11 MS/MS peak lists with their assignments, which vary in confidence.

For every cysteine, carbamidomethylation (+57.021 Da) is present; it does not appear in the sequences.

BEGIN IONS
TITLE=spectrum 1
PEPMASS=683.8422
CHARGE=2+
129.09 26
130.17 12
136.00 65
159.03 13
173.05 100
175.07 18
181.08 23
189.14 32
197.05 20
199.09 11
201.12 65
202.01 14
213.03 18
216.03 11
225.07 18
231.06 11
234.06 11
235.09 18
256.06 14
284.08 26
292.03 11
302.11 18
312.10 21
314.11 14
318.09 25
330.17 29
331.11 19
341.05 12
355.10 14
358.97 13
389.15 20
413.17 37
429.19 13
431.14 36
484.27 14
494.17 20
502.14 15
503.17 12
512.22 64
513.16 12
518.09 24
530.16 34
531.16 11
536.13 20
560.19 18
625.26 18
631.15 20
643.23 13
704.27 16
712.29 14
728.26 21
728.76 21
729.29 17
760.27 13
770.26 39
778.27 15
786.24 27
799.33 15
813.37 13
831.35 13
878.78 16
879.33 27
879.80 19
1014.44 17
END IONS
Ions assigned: {"173.05": "a2", "201.12": "b2", "512.22": "b5-H2O", "413.17": "b4-H2O", "431.14": "b4", "530.16": "b5", "189.14": "y2", "330.17": "b3", "318.09": "y3", "312.10": "b3-H2O", "389.15": "y4", "625.26": "b6-H2O", "302.11": "a3", "502.14": "a5", "712.29": "b7-H2O", "643.23": "b6", "513.16": "b5-H2O isotope", "531.16": "b5 isotope"}
Rank 1: TVETVISM[Oxidation]TAELG
Estimated confidence: 0.98
Alternative assignments: none in contention
Error: +0.1 ppm | Explained intensity: 40% | Precursor neutral mass: 1365.670 Da

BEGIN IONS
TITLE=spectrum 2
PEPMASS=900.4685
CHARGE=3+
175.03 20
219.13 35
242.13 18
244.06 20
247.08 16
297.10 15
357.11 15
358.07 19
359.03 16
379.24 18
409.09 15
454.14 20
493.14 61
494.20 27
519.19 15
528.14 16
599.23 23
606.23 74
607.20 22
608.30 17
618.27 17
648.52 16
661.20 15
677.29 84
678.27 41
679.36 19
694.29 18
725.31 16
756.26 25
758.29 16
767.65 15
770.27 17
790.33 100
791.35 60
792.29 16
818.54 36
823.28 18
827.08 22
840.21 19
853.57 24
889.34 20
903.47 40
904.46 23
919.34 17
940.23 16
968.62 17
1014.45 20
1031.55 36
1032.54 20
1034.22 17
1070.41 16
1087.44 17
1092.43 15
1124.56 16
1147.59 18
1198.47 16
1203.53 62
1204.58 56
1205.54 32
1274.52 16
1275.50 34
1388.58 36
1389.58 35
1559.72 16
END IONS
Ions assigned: {"790.33": "y7", "677.29": "y6", "606.23": "y5", "1203.53": "y11", "493.14": "y4", "791.35": "y7 isotope", "1204.58": "y11 isotope", "678.27": "y6 isotope", "903.47": "y8", "1031.55": "y9", "1388.58": "y13", "219.13": "a2", "1389.58": "y13 isotope", "494.20": "y4 isotope", "904.46": "y8 isotope", "607.20": "y5 isotope", "1014.45": "y9-NH3", "1032.54": "y9 isotope", "175.03": "y1", "358.07": "b3-H2O", "379.24": "y3", "1274.52": "y12", "247.08": "b2", "758.29": "b7", "1070.41": "b10", "1198.47": "b12", "940.23": "b9-NH3", "661.20": "b6"}
Rank 1: FVENNGPAQLAGINAGDQLLAINGFR
Estimated confidence: 0.99
Alternative assignments: none in contention
Error: +0.4 ppm | Explained intensity: 59% | Precursor neutral mass: 2698.384 Da

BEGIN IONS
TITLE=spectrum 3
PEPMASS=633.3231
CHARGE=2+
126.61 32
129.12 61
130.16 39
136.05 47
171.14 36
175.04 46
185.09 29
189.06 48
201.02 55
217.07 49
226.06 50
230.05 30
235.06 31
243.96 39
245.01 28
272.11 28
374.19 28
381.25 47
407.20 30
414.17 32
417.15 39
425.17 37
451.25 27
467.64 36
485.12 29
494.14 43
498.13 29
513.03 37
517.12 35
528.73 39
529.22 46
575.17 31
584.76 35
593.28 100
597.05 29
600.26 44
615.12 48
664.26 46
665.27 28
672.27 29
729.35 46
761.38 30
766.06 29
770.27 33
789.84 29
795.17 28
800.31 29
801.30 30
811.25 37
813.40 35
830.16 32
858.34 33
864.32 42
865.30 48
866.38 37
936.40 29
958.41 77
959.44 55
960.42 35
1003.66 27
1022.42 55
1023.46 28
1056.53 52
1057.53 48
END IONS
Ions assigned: {"1022.42": "y10", "226.06": "b3-H2O", "664.26": "y6", "494.14": "y4", "864.32": "y8", "243.96": "b3", "374.19": "a5", "1023.46": "y10 isotope"}
Rank 1: SGVSAAEGLLSM[Oxidation]K
Estimated confidence: 0.90
Alternative assignments: none in contention
Error: -1.3 ppm | Explained intensity: 13% | Precursor neutral mass: 1264.632 Da

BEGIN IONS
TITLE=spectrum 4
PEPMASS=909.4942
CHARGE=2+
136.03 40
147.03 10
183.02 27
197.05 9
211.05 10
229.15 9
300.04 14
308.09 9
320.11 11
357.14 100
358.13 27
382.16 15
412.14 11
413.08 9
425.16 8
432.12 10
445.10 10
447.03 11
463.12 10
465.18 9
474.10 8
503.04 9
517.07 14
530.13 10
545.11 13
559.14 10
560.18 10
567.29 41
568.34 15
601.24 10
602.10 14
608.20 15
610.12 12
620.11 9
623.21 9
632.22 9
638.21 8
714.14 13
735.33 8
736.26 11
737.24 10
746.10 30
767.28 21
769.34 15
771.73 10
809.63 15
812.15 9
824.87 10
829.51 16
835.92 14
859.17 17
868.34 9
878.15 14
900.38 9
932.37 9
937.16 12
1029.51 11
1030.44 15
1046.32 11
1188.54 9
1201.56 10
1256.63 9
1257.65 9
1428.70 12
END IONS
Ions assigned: {"357.14": "y3", "567.29": "y5", "136.03": "imm Y", "358.13": "y3 isotope", "568.34": "y5 isotope", "769.34": "y7", "602.10": "b7-NH3", "545.11": "b6-NH3", "1029.51": "y9", "320.11": "b3", "601.24": "b7-H2O", "147.03": "y1", "1256.63": "y12", "1257.65": "y12 isotope", "900.38": "precursor-H2O++"}
Rank 1: VGYAGNGGIFLSDPIPLK
Estimated confidence: 0.90
Alternative assignments: none in contention
Error: +0.8 ppm | Explained intensity: 37% | Precursor neutral mass: 1816.974 Da

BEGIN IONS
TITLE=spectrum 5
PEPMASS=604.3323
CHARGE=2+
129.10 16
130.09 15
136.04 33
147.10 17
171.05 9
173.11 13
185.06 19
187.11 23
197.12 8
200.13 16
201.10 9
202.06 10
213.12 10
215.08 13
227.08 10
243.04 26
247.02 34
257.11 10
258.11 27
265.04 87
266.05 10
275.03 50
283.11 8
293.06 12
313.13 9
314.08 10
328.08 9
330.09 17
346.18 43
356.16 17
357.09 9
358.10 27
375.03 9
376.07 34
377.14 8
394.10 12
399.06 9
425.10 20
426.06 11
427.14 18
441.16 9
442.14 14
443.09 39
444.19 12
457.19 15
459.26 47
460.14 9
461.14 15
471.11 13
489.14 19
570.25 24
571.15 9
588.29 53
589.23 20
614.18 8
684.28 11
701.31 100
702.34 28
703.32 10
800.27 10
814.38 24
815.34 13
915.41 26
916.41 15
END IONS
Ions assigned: {"701.31": "y6", "265.04": "a2", "588.29": "y5", "275.03": "y2 or b2-H2O", "459.26": "y4", "346.18": "y3", "376.07": "b3-H2O", "136.04": "imm Y", "702.34": "y6 isotope", "258.11": "y2-NH3", "915.41": "y8 or b8-H2O", "814.38": "y7", "570.25": "y5-H2O", "589.23": "y5 isotope", "489.14": "b4-H2O", "147.10": "y1", "815.34": "y7 isotope", "293.06": "b2", "394.10": "b3", "684.28": "y6-NH3", "257.11": "y2-H2O", "460.14": "y4 isotope", "571.15": "y5-H2O isotope", "328.08": "y3-H2O", "377.14": "b3-H2O isotope"}
Rank 1: EYTILELAQK
Estimated confidence: 0.99
Alternative assignments: none in contention
Error: +0.4 ppm | Explained intensity: 56% | Precursor neutral mass: 1206.650 Da

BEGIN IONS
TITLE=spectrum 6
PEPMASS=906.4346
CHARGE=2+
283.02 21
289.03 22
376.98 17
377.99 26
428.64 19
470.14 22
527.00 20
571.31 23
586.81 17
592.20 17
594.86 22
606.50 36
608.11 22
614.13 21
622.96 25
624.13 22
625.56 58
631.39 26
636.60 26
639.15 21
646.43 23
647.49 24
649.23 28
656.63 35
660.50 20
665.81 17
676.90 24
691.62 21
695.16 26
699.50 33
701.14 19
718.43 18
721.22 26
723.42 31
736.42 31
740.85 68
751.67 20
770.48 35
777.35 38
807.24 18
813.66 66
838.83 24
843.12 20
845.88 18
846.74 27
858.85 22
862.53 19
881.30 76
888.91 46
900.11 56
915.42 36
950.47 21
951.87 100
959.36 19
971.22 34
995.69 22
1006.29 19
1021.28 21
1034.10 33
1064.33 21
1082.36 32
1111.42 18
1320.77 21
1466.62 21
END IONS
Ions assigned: {"699.50": "b7", "950.47": "y8", "283.02": "b3", "862.53": "b8"}
Rank 1: GPQIM[Oxidation]VGYYQNPEATK
Estimated confidence: 0.60
Alternative assignments: none in contention
Precursor neutral mass: 1810.855 Da

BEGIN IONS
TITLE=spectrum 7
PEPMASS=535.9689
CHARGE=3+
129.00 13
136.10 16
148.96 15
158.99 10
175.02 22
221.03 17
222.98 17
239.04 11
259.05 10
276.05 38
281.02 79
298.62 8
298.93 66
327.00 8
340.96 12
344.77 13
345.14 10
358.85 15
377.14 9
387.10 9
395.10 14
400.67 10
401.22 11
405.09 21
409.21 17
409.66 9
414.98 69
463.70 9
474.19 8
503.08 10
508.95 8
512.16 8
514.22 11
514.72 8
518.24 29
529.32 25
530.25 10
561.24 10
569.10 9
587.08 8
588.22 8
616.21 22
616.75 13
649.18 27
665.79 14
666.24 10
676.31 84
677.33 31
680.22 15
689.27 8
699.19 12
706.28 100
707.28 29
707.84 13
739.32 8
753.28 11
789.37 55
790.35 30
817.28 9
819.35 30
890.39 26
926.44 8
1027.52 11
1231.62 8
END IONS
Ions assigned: {"676.31": "y5", "789.37": "y6", "276.05": "b2", "677.33": "y5 isotope", "790.35": "y6 isotope", "529.32": "y4", "616.21": "y10++", "175.02": "y1", "409.21": "b7++", "680.22": "b6", "395.10": "y6++", "665.79": "y11++", "401.22": "y3", "1027.52": "y8", "514.22": "y8++", "259.05": "b2-NH3", "530.25": "y4 isotope", "561.24": "b5-H2O", "463.70": "y7++", "817.28": "b7", "1231.62": "y10", "926.44": "y7", "739.32": "y12++"}
Rank 1: KM[Oxidation]VGFTHIFQLLR
Estimated confidence: 0.99
Alternative assignments: none in contention
Error: -0.8 ppm | Explained intensity: 37% | Precursor neutral mass: 1604.885 Da

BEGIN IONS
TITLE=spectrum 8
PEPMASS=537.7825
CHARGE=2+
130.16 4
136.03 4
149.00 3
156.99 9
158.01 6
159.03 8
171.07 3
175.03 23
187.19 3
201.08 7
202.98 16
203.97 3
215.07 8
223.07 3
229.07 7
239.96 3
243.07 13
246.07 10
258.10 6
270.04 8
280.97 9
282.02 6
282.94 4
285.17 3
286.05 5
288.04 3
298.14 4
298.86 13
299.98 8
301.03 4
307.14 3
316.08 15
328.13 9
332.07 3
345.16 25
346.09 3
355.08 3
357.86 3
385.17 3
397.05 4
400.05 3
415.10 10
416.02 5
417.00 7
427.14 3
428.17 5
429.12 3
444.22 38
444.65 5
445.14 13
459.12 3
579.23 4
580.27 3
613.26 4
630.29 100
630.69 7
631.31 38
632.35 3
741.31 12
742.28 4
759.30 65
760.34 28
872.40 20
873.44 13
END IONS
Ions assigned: {"630.29": "y5", "759.30": "y6", "444.22": "y4", "760.34": "y6 isotope", "345.16": "y3", "175.03": "y1 or a2", "872.40": "y7", "202.98": "b2", "316.08": "b3", "873.44": "y7 isotope", "445.14": "b4", "741.31": "y6-H2O", "246.07": "y2", "156.99": "y1-H2O", "328.13": "y3-NH3", "159.03": "imm W", "229.07": "y2-NH3", "298.14": "b3-H2O", "288.04": "a3"}
Rank 1: SDLEWVVAR
Estimated confidence: 0.99
Alternative assignments: none in contention
Error: -0.1 ppm | Explained intensity: 62% | Precursor neutral mass: 1073.550 Da

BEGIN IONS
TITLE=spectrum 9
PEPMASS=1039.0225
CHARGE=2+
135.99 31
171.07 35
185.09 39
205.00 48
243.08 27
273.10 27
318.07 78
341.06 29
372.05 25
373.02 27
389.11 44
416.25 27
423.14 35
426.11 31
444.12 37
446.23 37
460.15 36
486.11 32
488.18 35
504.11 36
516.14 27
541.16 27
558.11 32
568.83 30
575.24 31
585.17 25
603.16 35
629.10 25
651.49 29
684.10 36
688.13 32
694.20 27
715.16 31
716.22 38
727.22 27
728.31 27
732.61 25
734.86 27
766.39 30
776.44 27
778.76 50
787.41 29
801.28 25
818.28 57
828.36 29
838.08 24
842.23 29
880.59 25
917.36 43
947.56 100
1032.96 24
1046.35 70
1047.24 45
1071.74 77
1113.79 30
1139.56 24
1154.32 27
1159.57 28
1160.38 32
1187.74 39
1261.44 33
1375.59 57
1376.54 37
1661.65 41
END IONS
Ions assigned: {"318.07": "b3", "1046.35": "y9", "1375.59": "y12", "818.28": "y7", "205.00": "b2", "1047.24": "y9 isotope", "389.11": "a4", "917.36": "y8", "1376.54": "y12 isotope", "446.23": "y4", "460.15": "a5", "603.16": "b6", "488.18": "b5", "1160.38": "b11", "688.13": "y12++", "575.24": "y5", "1159.57": "y10", "880.59": "y16++", "801.28": "y7-NH3", "585.17": "b6-H2O"}
Rank 1: FGLVADVSEIEVNEEDIAK
Estimated confidence: 0.98
Alternative assignments: none in contention
Error: +2.0 ppm | Explained intensity: 36% | Precursor neutral mass: 2076.030 Da

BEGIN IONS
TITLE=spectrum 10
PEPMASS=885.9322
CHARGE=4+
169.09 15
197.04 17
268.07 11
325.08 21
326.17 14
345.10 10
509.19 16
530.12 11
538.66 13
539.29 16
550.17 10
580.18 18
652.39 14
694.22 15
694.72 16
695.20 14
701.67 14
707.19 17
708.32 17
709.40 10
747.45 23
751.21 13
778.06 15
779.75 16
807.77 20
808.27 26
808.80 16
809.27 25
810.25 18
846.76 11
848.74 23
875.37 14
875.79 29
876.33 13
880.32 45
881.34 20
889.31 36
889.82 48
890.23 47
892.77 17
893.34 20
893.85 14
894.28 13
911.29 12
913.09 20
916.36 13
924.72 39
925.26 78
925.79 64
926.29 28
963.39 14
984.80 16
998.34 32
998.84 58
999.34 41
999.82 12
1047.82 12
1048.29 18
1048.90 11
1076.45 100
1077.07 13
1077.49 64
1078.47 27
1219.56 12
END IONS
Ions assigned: {"1076.45": "y11", "925.26": "b18++", "998.84": "b19++", "889.82": "b17++", "880.32": "y9", "881.34": "y9 isotope", "807.77": "b16++", "1048.29": "b20++", "580.18": "y5", "509.19": "y4", "694.22": "b13++", "538.66": "y11++", "846.76": "y17++", "345.10": "y3-NH3"}
Rank 1: GGSMHM[Oxidation]FSATHNLLGGYAFVAEGIPVATGAAFQSK
Estimated confidence: 0.55
Alternative assignments: GGSM[Oxidation]HMFSATHNLLGGYAFVAEGIPVATGAAFQSK 0.35
Too few site-determining ions to place the modification firmly.
Precursor neutral mass: 3539.700 Da

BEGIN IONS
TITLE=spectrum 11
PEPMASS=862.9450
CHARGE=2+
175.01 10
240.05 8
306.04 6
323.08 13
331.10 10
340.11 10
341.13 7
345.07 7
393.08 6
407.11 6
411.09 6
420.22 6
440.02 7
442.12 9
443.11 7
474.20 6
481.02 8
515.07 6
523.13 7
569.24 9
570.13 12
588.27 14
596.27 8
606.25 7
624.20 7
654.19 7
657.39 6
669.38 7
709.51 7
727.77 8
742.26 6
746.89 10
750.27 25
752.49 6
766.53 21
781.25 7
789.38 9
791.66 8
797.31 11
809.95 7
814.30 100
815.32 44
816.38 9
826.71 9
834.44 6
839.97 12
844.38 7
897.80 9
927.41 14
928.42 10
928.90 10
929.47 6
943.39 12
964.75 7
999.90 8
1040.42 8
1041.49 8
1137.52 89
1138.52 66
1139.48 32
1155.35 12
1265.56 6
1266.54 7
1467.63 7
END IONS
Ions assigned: {"814.30": "y7", "1137.52": "y10", "1138.52": "y10 isotope", "815.32": "y7 isotope", "588.27": "y5 or b6", "927.41": "y8", "570.13": "b6-H2O", "797.31": "y7-NH3", "928.42": "y8 isotope", "175.01": "y1", "569.24": "y10++", "442.12": "b5-H2O", "240.05": "b3-H2O", "1040.42": "y9", "345.07": "b4", "1467.63": "y13", "781.25": "b8-NH3", "1265.56": "y11", "474.20": "y4", "657.39": "a7"}
Rank 1: ASVSDQPLLPENVAER
Estimated confidence: 0.99
Alternative assignments: none in contention
Error: +0.8 ppm | Explained intensity: 52% | Precursor neutral mass: 1723.875 Da

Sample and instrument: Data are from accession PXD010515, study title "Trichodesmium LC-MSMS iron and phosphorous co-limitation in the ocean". The analysed material came from Trichodesmium erythraeum IMS101. The peptides come from proteins digested with trypsin. Acquired on Orbitrap Fusion. MS2 resolution: low (0.5 m/z tolerance).